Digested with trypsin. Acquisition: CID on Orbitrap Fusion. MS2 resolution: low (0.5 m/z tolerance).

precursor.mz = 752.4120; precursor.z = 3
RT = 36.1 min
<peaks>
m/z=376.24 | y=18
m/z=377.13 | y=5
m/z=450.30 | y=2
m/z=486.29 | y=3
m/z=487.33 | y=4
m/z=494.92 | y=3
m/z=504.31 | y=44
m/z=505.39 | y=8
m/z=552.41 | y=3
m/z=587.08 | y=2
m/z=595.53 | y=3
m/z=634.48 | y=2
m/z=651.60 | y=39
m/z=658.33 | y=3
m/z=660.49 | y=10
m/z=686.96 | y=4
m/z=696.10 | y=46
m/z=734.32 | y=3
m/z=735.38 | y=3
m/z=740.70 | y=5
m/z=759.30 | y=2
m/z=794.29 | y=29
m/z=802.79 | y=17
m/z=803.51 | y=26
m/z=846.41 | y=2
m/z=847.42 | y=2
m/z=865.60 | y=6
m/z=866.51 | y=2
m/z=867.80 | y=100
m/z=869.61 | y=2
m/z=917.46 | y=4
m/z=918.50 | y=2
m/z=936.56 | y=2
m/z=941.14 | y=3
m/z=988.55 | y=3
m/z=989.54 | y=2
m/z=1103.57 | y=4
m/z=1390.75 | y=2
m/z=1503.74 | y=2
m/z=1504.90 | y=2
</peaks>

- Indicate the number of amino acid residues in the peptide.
  Residues: 17.

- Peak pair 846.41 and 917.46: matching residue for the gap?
  For a gap of 71.05, the match is alanine (A), with residue mass 71.04.

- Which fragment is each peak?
  y1 +K(tmt) 376.24, y2 +Q 504.31, y5 +ITF 865.60, y6 +A 936.56, b4 658.33, b6 +TS 846.41, b7 +A 917.46, b8 +A 988.55, b8²⁺ 494.92, b9 +D 1103.57, b9²⁺ 552.41, b11²⁺ +SE 660.49, b12 +A 1390.75, b12²⁺ 696.10, b13 +I 1503.74, b14²⁺ +T 802.79, y2-NH3 487.33, b12-H2O²⁺ 686.96, b15-H2O²⁺ 867.80, b11-H2O²⁺ or y3 651.60, b14-H2O²⁺ or b14-NH3²⁺ 794.29, y1 13C 377.13, y2 13C 505.39, y5 13C 866.51, b8 13C 989.54, b13 13C 1504.90

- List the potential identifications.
  (tmt)-SIDITSAADSEAITFQK(tmt) 99%